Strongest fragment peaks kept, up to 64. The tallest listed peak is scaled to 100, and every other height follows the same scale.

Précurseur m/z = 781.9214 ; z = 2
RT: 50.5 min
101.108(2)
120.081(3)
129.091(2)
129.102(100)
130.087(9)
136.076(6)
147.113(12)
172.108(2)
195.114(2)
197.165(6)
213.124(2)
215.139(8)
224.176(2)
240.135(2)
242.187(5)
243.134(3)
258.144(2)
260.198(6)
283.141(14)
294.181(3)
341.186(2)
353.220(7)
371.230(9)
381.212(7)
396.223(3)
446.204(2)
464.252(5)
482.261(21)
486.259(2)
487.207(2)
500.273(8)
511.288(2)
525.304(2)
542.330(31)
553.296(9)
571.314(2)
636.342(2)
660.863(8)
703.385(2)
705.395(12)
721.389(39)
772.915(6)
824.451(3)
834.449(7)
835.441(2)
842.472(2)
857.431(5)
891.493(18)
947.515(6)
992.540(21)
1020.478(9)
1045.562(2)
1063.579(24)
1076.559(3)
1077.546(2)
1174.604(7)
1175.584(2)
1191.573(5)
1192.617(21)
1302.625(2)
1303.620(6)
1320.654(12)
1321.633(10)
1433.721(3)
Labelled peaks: immonium K 101.11 | immonium F 120.08 | y1-H2O 129.10 | y1-NH3 130.09 | y1 147.11 | a2 215.14 | int PAA 240.14 | b2 243.13 | int KE 258.14 | y2 294.18 | b3-H2O 353.22 | b3 371.23 | y3 381.21 | y4-H2O 464.25 | y4 482.26 | b4 500.27 | y5 553.30 | b5 571.31 | y13++ 660.86 | y7-H2O 703.39 | y7 721.39 | precursor-H2O++ 772.92 | b8-H2O 824.45 | b8 842.47 | y9 891.49 | y10 992.54 | y11-H2O 1045.56 | y11 1063.58 | y12-H2O 1174.60 | y12-NH3 1175.58 | y12 1192.62
First choice: ELKEATGLPAATSFK - 0.99
Modified residues: none | Molecular formula: C70H115N17O23 | Monoisotopic mass: 1561.8352 Da | Organism: Clostridioides difficile
Looks chimeric with: KIEDELEYPGQIK (2+), giving b2 242.19 | y2 260.20 | b4 486.26 | y5 542.33 | y6 705.40 | b7 857.43 | y8 947.52 | y9 1076.56 | b11 1302.63 | y12 1433.72

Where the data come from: Sample organism: Clostridioides difficile 630. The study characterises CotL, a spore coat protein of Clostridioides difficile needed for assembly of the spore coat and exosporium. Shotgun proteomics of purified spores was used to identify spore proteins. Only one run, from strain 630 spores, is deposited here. Sample conditions: strain: 630; material: spores; extract: total spore proteins, urea 8 M. The digest was prepared with trypsin. The spectra come from Q Exactive HF, and fragmentation was by HCD.